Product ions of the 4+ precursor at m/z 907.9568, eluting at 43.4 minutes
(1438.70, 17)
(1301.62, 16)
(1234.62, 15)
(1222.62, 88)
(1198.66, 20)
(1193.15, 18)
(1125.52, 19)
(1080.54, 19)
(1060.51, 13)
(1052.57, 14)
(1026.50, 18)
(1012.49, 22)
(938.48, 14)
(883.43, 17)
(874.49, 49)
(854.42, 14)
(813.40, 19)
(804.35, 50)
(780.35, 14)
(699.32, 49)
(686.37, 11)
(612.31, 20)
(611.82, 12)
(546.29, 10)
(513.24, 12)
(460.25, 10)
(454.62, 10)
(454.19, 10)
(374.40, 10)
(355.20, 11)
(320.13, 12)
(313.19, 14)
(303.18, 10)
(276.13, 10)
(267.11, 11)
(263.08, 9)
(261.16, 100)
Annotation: b2 at 261.16, int. LQA at 313.19, int. MTS at 320.13, int. FLQA at 460.25, y4 at 513.24, y10²⁺ at 611.82, y5 at 699.32, b15-H2O²⁺ at 813.40, y7 at 883.43, y8 at 1012.49, y10 at 1222.62, y12 at 1438.70
Rank 1: LFLQASTQIAMTSHNLSALYDTPLEAIWHDNK
How sure: low, 60%
Measured neutral mass: 3627.798 Da

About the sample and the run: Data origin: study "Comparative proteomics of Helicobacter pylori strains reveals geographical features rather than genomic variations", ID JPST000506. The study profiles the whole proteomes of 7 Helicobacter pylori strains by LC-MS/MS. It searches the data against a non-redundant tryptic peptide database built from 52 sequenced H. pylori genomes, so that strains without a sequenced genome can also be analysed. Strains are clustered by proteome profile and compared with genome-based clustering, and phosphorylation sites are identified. Sample conditions: organism: Helicobacter pylori. The enzyme used for digestion was trypsin.